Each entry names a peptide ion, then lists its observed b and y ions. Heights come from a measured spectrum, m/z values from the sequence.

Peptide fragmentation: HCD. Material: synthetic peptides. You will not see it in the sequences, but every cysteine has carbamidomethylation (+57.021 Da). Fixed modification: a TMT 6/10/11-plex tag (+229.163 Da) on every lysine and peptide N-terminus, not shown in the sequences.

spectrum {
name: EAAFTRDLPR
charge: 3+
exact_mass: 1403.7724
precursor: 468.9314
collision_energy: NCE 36
175.12 = 0.43 = y1+
272.17 = 0.24 = y2+
328.70 = 0.02 = y5++
359.21 = 0.17 = b1+
379.22 = 0.03 = y6++
385.26 = 0.64 = y3+
430.25 = 0.38 = b2+
452.75 = 0.02 = y7++
453.26 = 0.11 = b6++
488.27 = 0.03 = y8++
500.28 = 0.28 = y4+
501.29 = 0.86 = b3+
510.77 = 1.00 = b7++
523.79 = 0.21 = y9++
567.31 = 0.22 = b8++
615.84 = 0.08 = b9++
648.36 = 0.26 = b4+
749.40 = 0.06 = b5+
1020.53 = 0.01 = b7+
}

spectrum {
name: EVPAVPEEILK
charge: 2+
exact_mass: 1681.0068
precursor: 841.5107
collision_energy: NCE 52
359.21 = 1.00 = b1+
376.28 = 0.13 = y1+
458.28 = 0.25 = b2+
489.36 = 0.06 = y2+
555.33 = 0.09 = b3+
602.44 = 0.01 = y3+
626.37 = 0.08 = b4+
725.44 = 0.01 = b5+
}

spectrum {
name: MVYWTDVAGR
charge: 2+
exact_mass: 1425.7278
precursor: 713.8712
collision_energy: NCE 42
175.12 = 0.47 = y1+
232.14 = 0.11 = y2+
303.18 = 0.14 = y3+
361.21 = 0.86 = b1+
402.25 = 1.00 = y4+
460.28 = 0.58 = b2+
517.27 = 0.10 = y5+
618.32 = 0.10 = y6+
623.34 = 0.53 = b3+
804.40 = 0.12 = y7+
809.42 = 0.13 = b4+
910.47 = 0.04 = b5+
967.46 = 0.19 = y8+
1025.50 = 0.38 = b6+
1066.53 = 0.13 = y9+
1124.56 = 0.02 = b7+
}